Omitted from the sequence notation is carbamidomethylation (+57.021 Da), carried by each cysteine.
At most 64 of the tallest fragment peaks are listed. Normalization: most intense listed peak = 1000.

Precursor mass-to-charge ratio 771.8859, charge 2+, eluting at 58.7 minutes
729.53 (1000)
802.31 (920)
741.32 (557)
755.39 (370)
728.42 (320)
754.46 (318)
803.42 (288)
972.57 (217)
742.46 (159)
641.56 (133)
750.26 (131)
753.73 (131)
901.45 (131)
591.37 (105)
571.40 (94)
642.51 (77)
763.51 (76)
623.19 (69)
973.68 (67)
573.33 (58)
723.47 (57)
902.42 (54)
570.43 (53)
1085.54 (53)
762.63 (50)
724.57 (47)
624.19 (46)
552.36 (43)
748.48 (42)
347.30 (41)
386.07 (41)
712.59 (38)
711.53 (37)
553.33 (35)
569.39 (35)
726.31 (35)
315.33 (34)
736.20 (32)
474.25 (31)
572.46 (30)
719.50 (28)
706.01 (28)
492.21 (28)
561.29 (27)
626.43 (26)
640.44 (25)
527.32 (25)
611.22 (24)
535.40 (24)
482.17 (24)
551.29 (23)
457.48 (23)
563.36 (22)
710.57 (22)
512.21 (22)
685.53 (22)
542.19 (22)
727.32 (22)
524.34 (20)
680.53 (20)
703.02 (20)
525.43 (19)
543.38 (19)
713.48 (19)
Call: TDIQIAVPSGCYGR[+6.0201] (likely, 80%) or another sequence or form (unlikely, 20%)
Observed mass: 1541.757 Da
Marked peaks:
| m/z | ion |
|---|---|
| 802.31 | y7 |
| 741.32 | b7 |
| 803.42 | y7 isotope |
| 972.57 | y9 |
| 742.46 | b7 isotope |
| 901.45 | y8 |
| 571.40 | b5 |
| 973.68 | y9 isotope |
| 723.47 | b7-18 |
| 902.42 | y8 isotope |
| 1085.54 | y10 |
| 572.46 | b5 isotope |
| 561.29 | y4 |

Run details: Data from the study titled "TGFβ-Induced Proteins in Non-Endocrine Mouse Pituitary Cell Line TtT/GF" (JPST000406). organism=Mus musculus. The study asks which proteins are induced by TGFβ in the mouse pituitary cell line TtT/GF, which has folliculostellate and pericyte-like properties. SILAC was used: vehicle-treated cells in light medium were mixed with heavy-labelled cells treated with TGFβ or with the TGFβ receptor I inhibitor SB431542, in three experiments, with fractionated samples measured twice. Experimental condition: strain: TtT/GF; material: cultured cells; silac mix: vehicle (light) and TGFβ (heavy); fraction: fraction 7. The sample was digested using trypsin. Source instrument: LTQ Orbitrap. Expect fragment mass errors of up to 0.5 m/z.